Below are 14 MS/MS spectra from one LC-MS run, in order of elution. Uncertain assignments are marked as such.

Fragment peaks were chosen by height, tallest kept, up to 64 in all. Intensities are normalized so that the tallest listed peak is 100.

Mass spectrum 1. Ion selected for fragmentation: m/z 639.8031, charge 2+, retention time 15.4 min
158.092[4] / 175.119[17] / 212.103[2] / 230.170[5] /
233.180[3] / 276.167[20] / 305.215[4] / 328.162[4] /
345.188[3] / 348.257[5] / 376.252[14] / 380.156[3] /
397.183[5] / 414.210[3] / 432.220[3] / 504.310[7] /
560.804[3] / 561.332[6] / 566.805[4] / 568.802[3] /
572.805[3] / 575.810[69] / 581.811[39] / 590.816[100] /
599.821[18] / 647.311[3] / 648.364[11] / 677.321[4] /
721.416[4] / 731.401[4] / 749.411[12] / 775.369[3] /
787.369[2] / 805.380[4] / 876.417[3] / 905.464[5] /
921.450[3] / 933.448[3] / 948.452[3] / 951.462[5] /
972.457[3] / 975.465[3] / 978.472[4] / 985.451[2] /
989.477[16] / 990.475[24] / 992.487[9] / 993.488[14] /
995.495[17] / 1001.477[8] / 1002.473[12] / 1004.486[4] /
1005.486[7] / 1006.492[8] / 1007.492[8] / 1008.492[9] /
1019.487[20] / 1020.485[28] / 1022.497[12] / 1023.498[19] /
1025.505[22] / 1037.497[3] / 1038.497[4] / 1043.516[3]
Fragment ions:
175.119  y1 +R
276.167  y2 +T
376.252  b1 +(tmtpro)-A
504.310  b2 +Q
561.332  b3 +G
648.364  b4 +S
749.411  b5 +T
158.092  y1-NH3
345.188  y3-H3PO4
432.220  y4-H3PO4
677.321  y7-H3PO4
805.380  y8-H3PO4
731.401  b5-H2O
905.464  b7-H3PO4
348.257  a1
721.416  a5
590.816  prec-H3PO4^2
305.215  intact tag
Sequence: (tmtpro)-AQGSTSS(ph)TR (good, 90%); else (tmtpro)-AQGSTS(ph)STR (speculative, 10%)
Elemental formula: C41[13C]7H85N14[15N]2O22P | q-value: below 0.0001 | Order not fixed by the main ion series: S6-S7

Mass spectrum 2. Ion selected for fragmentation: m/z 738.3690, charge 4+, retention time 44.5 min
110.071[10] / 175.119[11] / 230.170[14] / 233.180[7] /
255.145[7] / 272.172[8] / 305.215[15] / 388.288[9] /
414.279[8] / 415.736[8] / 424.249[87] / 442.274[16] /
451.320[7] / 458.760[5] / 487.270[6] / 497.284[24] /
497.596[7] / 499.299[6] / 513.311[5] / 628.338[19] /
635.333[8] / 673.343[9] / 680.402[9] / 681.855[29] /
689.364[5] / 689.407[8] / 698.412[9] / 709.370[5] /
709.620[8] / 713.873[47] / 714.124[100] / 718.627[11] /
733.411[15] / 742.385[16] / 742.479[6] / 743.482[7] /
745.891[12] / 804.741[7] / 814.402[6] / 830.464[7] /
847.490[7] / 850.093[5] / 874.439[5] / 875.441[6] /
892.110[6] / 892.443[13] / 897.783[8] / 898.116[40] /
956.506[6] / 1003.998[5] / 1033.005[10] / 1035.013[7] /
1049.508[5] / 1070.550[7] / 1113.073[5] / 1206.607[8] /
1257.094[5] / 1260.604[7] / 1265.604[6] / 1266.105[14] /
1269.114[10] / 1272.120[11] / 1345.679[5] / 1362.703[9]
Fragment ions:
175.119  y1 +R
272.172  y2 +P
497.284  y4 +PQ
847.490  y7 +PPR
424.249  y7^2
442.274  b1 +(tmtpro)-H
513.311  b2 +A
628.338  b3 +D
814.402  b5 +GE
745.891  b8^2 +K(tmtpro)ED
497.596  b8^3
255.145  y2-NH3
733.411  y6-NH3
830.464  y7-NH3
415.736  y7-NH3^2
458.760  y8-H3PO4^2
487.270  y9-H3PO4^2
1362.703  y12-H3PO4
681.855  y12-H3PO4^2
1113.073  y17-H3PO4^2
414.279  a1
713.873  prec-H3PO4^4
110.071  immonium H
305.215  intact tag
714.124  prec-H3PO4^4 M+1
Sequence: (tmtpro)-HADGEK(tmtpro)EDQFNGS(ph)PPRPQPR (firm, 99%)
Elemental formula: C111[13C]14H195N34[15N]4O42P | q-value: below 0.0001 | Order not fixed by the main ion series: G4-E5, K6-D8, Q9-S13, P14-R16, P17-Q18

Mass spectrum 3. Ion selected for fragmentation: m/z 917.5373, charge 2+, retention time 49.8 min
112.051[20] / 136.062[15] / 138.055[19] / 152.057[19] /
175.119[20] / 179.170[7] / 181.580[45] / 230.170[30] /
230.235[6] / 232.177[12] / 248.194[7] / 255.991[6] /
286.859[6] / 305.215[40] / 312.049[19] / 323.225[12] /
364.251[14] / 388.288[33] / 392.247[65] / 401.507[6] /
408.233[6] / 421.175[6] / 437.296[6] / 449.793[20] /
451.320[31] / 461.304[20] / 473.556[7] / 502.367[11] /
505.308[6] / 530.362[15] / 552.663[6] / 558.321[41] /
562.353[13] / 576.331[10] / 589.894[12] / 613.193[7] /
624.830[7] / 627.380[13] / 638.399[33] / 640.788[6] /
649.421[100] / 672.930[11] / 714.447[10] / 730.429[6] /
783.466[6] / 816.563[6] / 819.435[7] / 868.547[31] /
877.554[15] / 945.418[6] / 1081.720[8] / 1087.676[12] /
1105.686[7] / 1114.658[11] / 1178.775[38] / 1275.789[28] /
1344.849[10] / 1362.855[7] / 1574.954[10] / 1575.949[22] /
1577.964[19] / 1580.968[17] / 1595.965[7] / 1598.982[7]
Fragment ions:
451.320  y1 +K(tmtpro)
649.421  y3 +PT
1081.720  y4 +K(tmtpro)
1178.775  y5 +P
589.894  y5^2
392.247  b1 +(tmtpro)-S
1344.849  y7-H3PO4
672.930  y7-H3PO4^2
558.321  b3-H3PO4
1087.676  b5-H3PO4
364.251  a1
461.304  a2
868.547  prec-H3PO4^2
305.215  intact tag
Sequence: (tmtpro)-SPS(ph)PK(tmtpro)PTK(tmtpro) (firm, 99%)
Elemental formula: C61[13C]21H140N13[15N]6O24P | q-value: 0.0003 | Order not fixed by the main ion series: P2-S3, P6-T7

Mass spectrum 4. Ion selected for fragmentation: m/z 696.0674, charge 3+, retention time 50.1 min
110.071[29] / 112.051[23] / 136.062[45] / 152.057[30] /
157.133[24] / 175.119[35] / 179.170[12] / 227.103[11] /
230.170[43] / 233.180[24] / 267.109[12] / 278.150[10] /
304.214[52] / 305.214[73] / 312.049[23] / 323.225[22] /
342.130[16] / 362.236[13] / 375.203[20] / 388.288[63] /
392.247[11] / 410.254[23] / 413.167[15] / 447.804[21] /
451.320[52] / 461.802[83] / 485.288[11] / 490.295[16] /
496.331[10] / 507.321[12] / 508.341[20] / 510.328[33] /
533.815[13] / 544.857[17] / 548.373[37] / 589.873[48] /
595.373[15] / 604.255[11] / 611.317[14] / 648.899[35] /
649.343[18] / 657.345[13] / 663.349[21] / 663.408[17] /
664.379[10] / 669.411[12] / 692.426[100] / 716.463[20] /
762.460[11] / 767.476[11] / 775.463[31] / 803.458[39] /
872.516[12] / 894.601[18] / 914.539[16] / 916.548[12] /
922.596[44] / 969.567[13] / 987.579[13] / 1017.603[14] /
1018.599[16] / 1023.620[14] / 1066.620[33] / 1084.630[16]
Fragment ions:
451.320  y1 +K(tmtpro)
508.341  y2 +G
595.373  y3 +S
692.426  y4 +P
362.236  b1 +(tmtpro)-G
490.295  b2 +Q
922.596  b3 +K(tmtpro)
461.802  b3^2
510.328  b4^2 +P
775.463  y5-H3PO4
872.516  y6-H3PO4
969.567  y7-H3PO4
485.288  y7-H3PO4^2
1066.620  y8-H3PO4
533.815  y8-H3PO4^2
648.899  b7-H3PO4^2
894.601  a3
663.408  prec-H3PO4^3
305.214  intact tag
Sequence: (tmtpro)-GQK(tmtpro)PPPT(ph)PSGK(tmtpro) (firm, 99%)
Elemental formula: C72[13C]21H156N17[15N]6O27P | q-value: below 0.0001 | Order not fixed by the main ion series: P5-T7

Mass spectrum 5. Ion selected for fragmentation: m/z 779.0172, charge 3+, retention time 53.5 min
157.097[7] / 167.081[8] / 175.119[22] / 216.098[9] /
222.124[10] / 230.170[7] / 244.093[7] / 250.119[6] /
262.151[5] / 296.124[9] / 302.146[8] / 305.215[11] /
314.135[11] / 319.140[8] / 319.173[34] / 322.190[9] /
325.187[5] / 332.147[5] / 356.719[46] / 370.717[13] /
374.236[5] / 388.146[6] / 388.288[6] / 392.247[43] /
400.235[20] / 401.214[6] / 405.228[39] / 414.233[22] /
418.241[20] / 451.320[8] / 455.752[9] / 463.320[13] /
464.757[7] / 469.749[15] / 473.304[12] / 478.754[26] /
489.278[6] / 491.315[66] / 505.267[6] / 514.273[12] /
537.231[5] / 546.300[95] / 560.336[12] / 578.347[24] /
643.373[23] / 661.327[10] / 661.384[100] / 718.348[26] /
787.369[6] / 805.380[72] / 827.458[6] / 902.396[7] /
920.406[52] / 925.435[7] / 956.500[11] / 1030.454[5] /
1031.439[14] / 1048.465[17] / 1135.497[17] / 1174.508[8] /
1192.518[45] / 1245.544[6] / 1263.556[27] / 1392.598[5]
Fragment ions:
175.119  y1 +R
262.151  y2 +S
319.173  y3 +G
418.241  y4 +V
489.278  y5 +A
546.300  y6 +G
661.327  y7 +D
718.348  y8 +G
805.380  y9 +S
920.406  y10 +D
1048.465  y11 +Q
1135.497  y12 +S
1192.518  y13 +G
1263.556  y14 +A
1392.598  y15 +E
392.247  b1 +(tmtpro)-S
491.315  b2 +V
578.347  b3 +S
302.146  y3-NH3
401.214  y4-NH3
787.369  y9-H2O
902.396  y10-H2O
1030.454  y11-H2O
1031.439  y11-NH3
1174.508  y13-H2O
1245.544  y14-H2O
473.304  b2-H2O
560.336  b3-H2O
661.384  b4-H3PO4
925.435  b6-H2O
463.320  a2
157.097  internal VG
216.098  internal SQ
244.093  internal QD
296.124  internal PSE-H2O
314.135  internal PSE
388.146  internal GSQD
305.215  intact tag
Sequence: (tmtpro)-SVST(ph)PSEAGSQDSGDGAVGSR (good, 95%)
Elemental formula: C83[13C]7H149N26[15N]2O42P | Order not fixed by the main ion series: T4-S6

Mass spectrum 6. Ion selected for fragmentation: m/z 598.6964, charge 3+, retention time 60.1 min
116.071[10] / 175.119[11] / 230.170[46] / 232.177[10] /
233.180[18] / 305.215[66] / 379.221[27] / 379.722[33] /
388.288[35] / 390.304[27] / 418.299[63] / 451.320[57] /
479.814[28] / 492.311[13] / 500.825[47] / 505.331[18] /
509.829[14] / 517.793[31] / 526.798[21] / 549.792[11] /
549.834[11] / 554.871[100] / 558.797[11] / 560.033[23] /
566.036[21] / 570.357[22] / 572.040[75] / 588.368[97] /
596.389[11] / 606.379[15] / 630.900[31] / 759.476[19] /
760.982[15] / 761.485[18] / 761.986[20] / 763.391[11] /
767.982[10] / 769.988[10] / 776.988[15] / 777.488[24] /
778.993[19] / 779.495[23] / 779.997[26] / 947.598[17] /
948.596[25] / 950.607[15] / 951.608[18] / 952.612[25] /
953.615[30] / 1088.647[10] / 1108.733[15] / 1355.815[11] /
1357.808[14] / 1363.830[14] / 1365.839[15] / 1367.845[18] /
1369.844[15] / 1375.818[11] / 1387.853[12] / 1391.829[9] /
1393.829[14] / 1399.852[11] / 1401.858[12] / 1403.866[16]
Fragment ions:
451.320  y1 +K(tmtpro)
1108.733  y4 +PQK(tmtpro)
554.871  y4^2
418.299  b1 +(tmtpro)-L
505.331  b2 +S
596.389  y5-H3PO4^2
588.368  b3-H3PO4
390.304  a1
566.036  prec-H3PO4^3
305.215  intact tag
Sequence: (tmtpro)-LST(ph)PQK(tmtpro)K(tmtpro) (firm, 99%)
Elemental formula: C59[13C]21H140N13[15N]6O23P | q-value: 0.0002 | Order not fixed by the main ion series: P4-K6

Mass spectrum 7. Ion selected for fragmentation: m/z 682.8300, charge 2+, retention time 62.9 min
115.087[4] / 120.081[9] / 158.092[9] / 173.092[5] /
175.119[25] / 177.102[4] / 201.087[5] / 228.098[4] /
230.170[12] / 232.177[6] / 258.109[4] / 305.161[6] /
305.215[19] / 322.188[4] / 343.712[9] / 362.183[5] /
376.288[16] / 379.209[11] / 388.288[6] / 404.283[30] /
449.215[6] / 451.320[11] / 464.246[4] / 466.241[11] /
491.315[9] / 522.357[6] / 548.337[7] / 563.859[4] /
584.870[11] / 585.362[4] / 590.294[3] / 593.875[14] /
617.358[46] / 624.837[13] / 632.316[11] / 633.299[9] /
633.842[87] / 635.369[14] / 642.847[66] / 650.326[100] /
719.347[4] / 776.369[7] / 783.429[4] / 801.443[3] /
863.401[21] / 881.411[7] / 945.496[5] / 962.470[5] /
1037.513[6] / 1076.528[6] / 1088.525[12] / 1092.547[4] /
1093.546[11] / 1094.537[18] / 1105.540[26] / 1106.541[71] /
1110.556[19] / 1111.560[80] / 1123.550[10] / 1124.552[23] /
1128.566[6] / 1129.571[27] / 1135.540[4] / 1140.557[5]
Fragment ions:
175.119  y1 +R
322.188  y2 +F
379.209  y3 +G
466.241  y4 +S
650.326  y6 +PS
404.283  b1 +(tmtpro)-V
491.315  b2 +S
548.337  b3 +G
158.092  y1-NH3
305.161  y2-NH3
362.183  y3-NH3
449.215  y4-NH3
632.316  y6-H2O
633.299  y6-NH3
719.347  y7-H3PO4
776.369  y8-H3PO4
863.401  y9-H3PO4
617.358  b4-H3PO4
801.443  b6-H3PO4
881.411  b6-H2O
945.496  b8-H3PO4
376.288  a1
633.842  prec-H3PO4^2
120.081  immonium F
305.215  intact tag
Sequence: (tmtpro)-VSGS(ph)PSSGFR (firm, 99%)
Elemental formula: C49[13C]7H91N14[15N]2O21P | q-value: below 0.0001 | Order not fixed by the main ion series: P5-S6

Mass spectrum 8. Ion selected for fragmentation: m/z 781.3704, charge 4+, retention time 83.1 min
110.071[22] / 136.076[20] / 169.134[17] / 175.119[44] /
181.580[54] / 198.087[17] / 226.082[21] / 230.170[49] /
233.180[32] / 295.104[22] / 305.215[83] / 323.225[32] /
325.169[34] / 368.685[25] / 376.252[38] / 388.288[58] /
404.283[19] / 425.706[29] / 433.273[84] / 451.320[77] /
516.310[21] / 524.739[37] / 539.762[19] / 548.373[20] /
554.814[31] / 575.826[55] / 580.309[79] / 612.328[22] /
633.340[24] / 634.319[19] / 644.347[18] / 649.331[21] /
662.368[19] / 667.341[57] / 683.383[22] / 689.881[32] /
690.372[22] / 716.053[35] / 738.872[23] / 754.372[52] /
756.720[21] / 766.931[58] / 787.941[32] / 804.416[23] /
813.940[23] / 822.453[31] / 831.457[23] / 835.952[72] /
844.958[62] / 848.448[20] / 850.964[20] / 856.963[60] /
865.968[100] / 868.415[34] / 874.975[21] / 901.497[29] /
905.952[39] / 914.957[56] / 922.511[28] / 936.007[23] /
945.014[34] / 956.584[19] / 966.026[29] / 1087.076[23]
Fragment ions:
175.119  y1 +R
644.347  y5
539.762  y8^2 +PRT(ph)
738.872  y12^2
376.252  b1 +(tmtpro)-A
433.273  b2 +G
580.309  b3 +M(ox)
667.341  b4 +S
754.372  b5 +S
868.415  b6 +N
575.826  y10-H3PO4^2
633.340  y11-H3PO4^2
689.881  y12-H3PO4^2
787.941  y14-H3PO4^2
831.457  y15-H3PO4^2
874.975  y16-H3PO4^2
914.957  y16-H2O^2
516.310  b3-CH4SO
649.331  b4-H2O
690.372  b5-CH4SO
804.416  b6-CH4SO
305.215  intact tag
Sequence: (tmtpro)-AGM(ox)SSNQS(ph)ISSPVLDAVPRT(ph)PSRER (tentative, 45%); else (tmtpro)-AGM(ox)SSNQSIS(ph)SPVLDAVPRT(ph)PSRER (speculative, 25%); else (tmtpro)-AGM(ox)SSNQSISS(ph)PVLDAVPRT(ph)PSRER (speculative, 15%)

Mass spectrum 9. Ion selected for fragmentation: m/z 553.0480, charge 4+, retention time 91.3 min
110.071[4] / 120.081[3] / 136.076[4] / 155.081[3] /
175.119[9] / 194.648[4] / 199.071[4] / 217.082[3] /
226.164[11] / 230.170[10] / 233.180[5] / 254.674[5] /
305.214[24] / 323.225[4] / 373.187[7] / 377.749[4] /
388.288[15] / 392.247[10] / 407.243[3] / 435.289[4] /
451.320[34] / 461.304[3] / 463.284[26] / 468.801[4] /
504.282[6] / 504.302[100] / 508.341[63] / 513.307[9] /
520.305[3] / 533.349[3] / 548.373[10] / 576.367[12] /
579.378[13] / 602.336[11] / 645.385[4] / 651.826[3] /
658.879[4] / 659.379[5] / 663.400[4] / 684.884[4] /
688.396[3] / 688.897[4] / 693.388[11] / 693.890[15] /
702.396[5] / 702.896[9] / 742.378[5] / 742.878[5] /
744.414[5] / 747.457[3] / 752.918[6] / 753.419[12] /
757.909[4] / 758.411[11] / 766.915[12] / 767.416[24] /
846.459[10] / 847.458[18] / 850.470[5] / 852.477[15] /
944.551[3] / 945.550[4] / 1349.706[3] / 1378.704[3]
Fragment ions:
451.320  y1 +K(tmtpro)
226.164  y1^2
508.341  y2 +G
254.674  y2^2
579.378  y3 +A
392.247  b1 +(tmtpro)-S
463.284  b2 +A
576.367  b3 +L
663.400  b4 +S
645.385  b4-H2O
602.336  b9-H3PO4^2
658.879  b10-H3PO4^2
702.396  b11-H3PO4^2
742.378  b11-H2O^2
766.915  b12-H3PO4^2
435.289  a2
548.373  a3
305.214  intact tag
659.379  b10-H3PO4^2 M+1
742.878  b11-H2O^2 M+1
Sequence: (tmtpro)-SALSSS(ph)LRDLSEAGK(tmtpro) (tentative, 55%); else (tmtpro)-SALSS(ph)SLRDLSEAGK(tmtpro) (tentative, 40%)

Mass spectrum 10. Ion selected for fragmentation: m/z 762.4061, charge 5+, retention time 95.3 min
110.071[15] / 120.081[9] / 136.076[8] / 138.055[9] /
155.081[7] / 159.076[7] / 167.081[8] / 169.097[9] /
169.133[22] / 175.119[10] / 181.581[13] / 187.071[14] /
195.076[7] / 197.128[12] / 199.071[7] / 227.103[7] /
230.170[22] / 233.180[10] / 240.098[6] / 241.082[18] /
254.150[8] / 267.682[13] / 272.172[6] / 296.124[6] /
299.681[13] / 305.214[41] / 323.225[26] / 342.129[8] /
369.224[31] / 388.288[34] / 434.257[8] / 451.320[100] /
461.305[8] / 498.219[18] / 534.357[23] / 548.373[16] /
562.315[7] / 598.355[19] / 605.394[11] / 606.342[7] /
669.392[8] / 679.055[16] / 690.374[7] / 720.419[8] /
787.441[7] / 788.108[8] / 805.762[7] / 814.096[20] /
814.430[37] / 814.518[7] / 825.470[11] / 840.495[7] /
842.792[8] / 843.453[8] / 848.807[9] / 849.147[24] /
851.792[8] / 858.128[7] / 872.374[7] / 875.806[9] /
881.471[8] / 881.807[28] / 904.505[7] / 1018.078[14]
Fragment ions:
451.320  y1 +K(tmtpro)
598.355  y2 +M(ox)
299.681  y2^2
669.392  y3 +A
434.257  b1 +(tmtpro)-E
606.342  b3 +TA
904.505  b7
840.495  b11^2
881.471  b19^3
534.357  y2-CH4SO
267.682  y2-CH4SO^2
605.394  y3-CH4SO
720.419  y4-CH4SO
305.214  intact tag
Sequence: (tmtpro)-ETAAGGLTLK(tmtpro)EERS(ph)PQTLAPVGEDAM(ox)K(tmtpro) (fair, 75%); else (tmtpro)-ETAAGGLTLK(tmtpro)EERSPQT(ph)LAPVGEDAM(ox)K(tmtpro) (speculative, 10%)

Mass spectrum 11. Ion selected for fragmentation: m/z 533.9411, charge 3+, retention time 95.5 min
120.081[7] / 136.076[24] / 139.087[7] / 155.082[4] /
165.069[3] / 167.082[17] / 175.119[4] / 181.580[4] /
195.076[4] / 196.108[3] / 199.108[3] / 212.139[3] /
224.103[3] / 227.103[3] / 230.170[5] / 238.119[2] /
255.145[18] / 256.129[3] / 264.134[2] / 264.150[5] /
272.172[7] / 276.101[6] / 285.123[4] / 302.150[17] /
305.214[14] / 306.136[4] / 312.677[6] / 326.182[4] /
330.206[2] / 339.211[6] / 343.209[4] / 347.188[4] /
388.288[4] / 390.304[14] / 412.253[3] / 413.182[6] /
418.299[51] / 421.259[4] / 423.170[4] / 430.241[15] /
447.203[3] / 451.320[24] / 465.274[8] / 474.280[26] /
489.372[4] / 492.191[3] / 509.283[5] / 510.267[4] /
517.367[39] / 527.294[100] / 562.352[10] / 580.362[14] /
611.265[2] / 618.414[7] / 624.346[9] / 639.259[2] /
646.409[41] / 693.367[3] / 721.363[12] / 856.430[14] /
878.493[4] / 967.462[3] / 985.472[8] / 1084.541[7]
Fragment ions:
175.119  y1 +R
272.172  y2 +P
343.209  y3 +A
430.241  y4 +S
527.294  y5 +P
264.150  y5^2
624.346  y6 +P
312.677  y6^2
418.299  b1 +(tmtpro)-I
517.367  b2 +V
646.409  b3 +E
255.145  y2-NH3
326.182  y3-NH3
509.283  y5-H2O
510.267  y5-NH3
693.367  y7-H3PO4
347.188  y7-H3PO4^2
856.430  y8-H3PO4
985.472  y9-H3PO4
1084.541  y10-H3PO4
878.493  b5-H3PO4
390.304  a1
489.372  a2
618.414  a3
238.119  internal PSA-H2O
256.129  internal PSA
136.076  immonium Y
305.214  intact tag
Sequence: (tmtpro)-IVEYS(ph)PPSAPR (firm, 99%)
Elemental formula: C63[13C]7H112N15[15N]2O23P | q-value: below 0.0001 | Order not fixed by the main ion series: Y4-S5

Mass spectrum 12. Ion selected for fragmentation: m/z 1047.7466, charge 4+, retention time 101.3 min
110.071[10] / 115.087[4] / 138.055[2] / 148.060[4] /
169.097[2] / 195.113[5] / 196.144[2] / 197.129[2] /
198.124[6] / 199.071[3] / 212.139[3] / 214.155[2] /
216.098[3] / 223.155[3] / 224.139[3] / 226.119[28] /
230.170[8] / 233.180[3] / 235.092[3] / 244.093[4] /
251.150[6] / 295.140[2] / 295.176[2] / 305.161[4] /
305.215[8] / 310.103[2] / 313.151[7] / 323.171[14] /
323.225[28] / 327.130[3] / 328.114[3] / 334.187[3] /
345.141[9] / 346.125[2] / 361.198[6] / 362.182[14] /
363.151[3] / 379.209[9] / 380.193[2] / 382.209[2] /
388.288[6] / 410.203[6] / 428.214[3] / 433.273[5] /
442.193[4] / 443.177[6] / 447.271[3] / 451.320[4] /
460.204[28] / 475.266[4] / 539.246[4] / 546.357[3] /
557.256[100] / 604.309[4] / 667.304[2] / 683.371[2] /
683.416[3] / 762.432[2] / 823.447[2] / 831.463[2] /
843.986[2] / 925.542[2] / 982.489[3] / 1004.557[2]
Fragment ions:
148.060  y1 +E
235.092  y2 +S
363.151  y3 +Q
460.204  y4 +P
557.256  y5 +P
433.273  b1 +(tmtpro)-Q
546.357  b2 +L
683.416  b3 +H
925.542  b5 +LE
982.489  b21^3
345.141  y3-H2O
346.125  y3-NH3
442.193  y4-H2O
443.177  y4-NH3
539.246  y5-H2O
667.304  y6-H2O
683.371  b10-NH3^2
195.113  internal PP
198.124  internal QP-CO
216.098  internal QS
223.155  internal LH-CO
226.119  internal QP
244.093  internal NE
251.150  internal LH
295.140  internal PQS-H2O
313.151  internal PQS
323.171  internal QPP
362.182  internal HLE-H2O
380.193  internal HLE
410.203  internal PPQS
110.071  immonium H
305.215  intact tag
Sequence: (tmtpro)-QLHLEGASLELSDDDTESK(tmtpro)TS(ph)DVNETQPPQSE (speculative, 20%); else (tmtpro)-QLHLEGASLELSDDDTES(ph)K(tmtpro)TSDVNETQPPQSE (speculative, 15%); else (tmtpro)-QLHLEGASLELS(ph)DDDTESK(tmtpro)TSDVNETQPPQSE (speculative, 15%); else (tmtpro)-QLHLEGASLELSDDDTESK(tmtpro)T(ph)SDVNETQPPQSE (speculative, 10%)

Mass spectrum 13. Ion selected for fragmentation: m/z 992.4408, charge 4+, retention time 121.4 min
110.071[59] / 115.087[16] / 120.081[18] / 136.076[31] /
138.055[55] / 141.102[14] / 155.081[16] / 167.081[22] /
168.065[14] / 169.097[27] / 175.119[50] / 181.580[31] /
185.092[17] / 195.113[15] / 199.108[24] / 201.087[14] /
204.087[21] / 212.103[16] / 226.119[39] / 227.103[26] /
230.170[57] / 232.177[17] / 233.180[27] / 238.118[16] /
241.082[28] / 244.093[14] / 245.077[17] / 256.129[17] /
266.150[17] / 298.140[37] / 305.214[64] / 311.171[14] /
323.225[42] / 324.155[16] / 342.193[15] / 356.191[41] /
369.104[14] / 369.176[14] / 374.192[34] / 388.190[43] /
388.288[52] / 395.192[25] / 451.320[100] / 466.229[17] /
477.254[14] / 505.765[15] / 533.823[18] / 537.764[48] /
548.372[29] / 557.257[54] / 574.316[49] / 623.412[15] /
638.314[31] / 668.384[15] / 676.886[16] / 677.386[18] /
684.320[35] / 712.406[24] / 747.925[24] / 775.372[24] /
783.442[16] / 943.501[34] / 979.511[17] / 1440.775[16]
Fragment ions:
175.119  y1 +R
1440.775  y9
979.511  y14^2
638.314  b3 +(tmtpro)-M(ox)AD
775.372  b4 +H
388.190  b4^2
537.764  b7^2 +LEG
574.316  b3-CH4SO
110.071  immonium H
120.081  immonium F
305.214  intact tag
Sequence: (tmtpro)-M(ox)ADHLEGLS(ph)S(ph)DDEETSTDITNFNLEK(tmtpro)DR (tentative, 40%)

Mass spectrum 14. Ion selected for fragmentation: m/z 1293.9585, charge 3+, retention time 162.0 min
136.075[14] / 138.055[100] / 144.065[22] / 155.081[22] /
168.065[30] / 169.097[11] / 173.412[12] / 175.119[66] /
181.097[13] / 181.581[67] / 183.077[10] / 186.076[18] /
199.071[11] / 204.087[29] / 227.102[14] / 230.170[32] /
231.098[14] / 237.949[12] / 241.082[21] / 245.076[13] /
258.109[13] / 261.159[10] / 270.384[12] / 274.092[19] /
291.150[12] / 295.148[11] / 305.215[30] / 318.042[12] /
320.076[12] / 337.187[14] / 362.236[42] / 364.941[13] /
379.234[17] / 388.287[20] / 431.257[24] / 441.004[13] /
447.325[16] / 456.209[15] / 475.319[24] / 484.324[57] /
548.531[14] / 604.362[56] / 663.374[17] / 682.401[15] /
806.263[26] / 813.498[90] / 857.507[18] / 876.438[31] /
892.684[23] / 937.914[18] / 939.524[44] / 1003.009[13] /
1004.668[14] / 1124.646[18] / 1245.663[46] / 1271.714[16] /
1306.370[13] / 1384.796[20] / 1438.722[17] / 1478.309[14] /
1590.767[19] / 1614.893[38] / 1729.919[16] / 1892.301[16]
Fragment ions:
175.119  y1 +R
813.498  y7
362.236  b1 +(tmtpro)-G
475.319  b2 +L
604.362  b3 +E
857.507  b6 +PGV
1003.009  y19-H3PO4^2
447.325  a2
258.109  internal AEG
379.234  internal PPAI
305.215  intact tag
Sequence: (tmtpro)-GLEPGVFTLAEEDDEAEGAPGS(ph)PEREPPAILFR (tentative, 45%); else (tmtpro)-GLEPGVFT(ph)LAEEDDEAEGAPGSPEREPPAILFR (speculative, 15%)

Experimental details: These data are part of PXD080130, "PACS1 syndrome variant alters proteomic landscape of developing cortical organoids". Sample species: Homo sapiens. The sample: material: cortical organoids. Proteolysis: trypsin. Mass spectrometer: Orbitrap Fusion Lumos. Fragmentation method: HCD.